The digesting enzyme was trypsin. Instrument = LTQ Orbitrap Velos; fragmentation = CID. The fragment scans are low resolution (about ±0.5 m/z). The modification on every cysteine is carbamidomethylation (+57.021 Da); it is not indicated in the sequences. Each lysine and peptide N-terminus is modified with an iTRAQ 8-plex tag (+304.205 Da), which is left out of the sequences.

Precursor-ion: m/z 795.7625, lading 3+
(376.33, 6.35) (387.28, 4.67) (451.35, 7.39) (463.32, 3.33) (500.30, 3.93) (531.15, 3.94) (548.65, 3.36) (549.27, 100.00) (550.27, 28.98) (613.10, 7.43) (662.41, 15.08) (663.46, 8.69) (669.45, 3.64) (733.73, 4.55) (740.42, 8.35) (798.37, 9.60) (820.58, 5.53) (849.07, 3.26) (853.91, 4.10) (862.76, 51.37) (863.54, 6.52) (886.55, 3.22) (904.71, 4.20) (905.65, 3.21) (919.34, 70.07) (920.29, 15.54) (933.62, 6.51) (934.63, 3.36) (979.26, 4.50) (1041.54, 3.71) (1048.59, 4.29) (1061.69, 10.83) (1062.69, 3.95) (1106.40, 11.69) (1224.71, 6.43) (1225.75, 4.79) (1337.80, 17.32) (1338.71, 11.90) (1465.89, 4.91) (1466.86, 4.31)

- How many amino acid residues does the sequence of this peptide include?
  Peptide length = 17 residues.

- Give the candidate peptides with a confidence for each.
  1. ASPFLLQYIQEEIPNYR, 99%

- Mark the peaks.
  549.27 y4; 662.41 y5; 1048.59 y8; 376.33 b1; 463.32 b2; 820.58 b5; 933.62 b6; 1061.69 b7; 1224.71 b8; 613.10 b8²⁺; 1337.80 b9; 669.45 b9²⁺; 1465.89 b10; 733.73 b10²⁺; 798.37 b11²⁺; 862.76 b12²⁺; 919.34 b13²⁺; 1106.40 b16²⁺; 904.71 y14-H2O²⁺; 550.27 y4 M+1; 934.63 b6 M+1; 1062.69 b7 M+1; 1225.75 b8 M+1; 1338.71 b9 M+1; 1466.86 b10 M+1

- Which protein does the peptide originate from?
  Phosphoribosyl pyrophosphate synthase-associated protein 1 (Prpsap1, Q63468, Rattus norvegicus), residues 153 to 169.